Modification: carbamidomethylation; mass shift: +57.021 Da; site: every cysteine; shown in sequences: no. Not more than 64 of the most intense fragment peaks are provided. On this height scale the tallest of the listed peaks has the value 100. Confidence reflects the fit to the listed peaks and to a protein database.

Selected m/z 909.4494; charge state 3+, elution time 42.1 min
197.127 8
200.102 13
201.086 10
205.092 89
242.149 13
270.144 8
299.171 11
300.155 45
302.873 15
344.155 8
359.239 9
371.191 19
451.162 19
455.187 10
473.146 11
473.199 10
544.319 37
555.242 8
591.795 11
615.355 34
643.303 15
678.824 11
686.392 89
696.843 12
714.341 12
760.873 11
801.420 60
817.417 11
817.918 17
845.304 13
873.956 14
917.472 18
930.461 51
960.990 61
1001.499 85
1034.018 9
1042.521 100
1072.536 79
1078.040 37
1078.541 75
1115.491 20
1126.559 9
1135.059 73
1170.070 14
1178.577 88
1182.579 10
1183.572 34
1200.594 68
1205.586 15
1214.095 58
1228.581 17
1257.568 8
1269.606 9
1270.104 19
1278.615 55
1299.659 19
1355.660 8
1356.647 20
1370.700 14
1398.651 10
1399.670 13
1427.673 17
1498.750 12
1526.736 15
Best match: no peptide assigned

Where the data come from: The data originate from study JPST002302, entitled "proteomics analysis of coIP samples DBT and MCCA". Taxonomy: Mus musculus. Conditions of this sample: genotype: wild type; treatment: anti-MCCA antibody pull-down. Proteins were cut into peptides with trypsin. Fragmentation was carried out by HCD, with Q Exactive as the instrument.